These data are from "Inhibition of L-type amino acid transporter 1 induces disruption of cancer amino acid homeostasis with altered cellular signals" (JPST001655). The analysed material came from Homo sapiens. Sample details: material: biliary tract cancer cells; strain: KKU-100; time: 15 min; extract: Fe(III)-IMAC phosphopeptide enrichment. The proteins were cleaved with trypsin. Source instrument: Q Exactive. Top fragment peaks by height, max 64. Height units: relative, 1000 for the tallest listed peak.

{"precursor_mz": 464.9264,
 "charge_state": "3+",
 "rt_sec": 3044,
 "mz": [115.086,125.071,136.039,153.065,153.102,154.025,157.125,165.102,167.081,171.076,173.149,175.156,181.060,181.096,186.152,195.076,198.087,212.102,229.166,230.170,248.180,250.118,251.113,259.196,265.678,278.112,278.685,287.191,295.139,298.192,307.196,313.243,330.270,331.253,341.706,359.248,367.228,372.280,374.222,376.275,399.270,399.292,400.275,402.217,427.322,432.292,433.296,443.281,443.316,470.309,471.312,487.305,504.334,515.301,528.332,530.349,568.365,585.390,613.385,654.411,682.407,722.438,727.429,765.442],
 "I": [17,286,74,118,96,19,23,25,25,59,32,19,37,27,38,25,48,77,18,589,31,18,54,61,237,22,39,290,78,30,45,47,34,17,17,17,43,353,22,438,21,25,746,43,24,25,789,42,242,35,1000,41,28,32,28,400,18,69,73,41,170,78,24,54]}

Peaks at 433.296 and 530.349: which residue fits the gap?
The gap amounts to 97.053; the matching residue is proline (P) at residue mass 97.053.

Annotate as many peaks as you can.
* 376.275 = y1 +K[+229.1629]
* 433.296 = y2 +G
* 530.349 = y3 +P
* 265.678 = y3++
* 287.191 = b1 +[+229.1629]-G
* 400.275 = b2 +L
* 471.312 = b3 +A
* 568.365 = b4 +P
* 682.407 = b5 +N
* 359.248 = y1-NH3
* 613.385 = y4-H3PO4
* 307.196 = y4-H3PO4++
* 727.429 = y5-H3PO4
* 765.442 = b6-H3PO4
* 259.196 = a1
* 372.280 = a2
* 443.316 = a3
* 654.411 = a5
* 212.102 = internal PN
* 230.170 = tag ion

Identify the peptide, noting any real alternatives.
{"[+229.1629]-GLAPNT[+79.9663]PGK[+229.1629]": 0.99}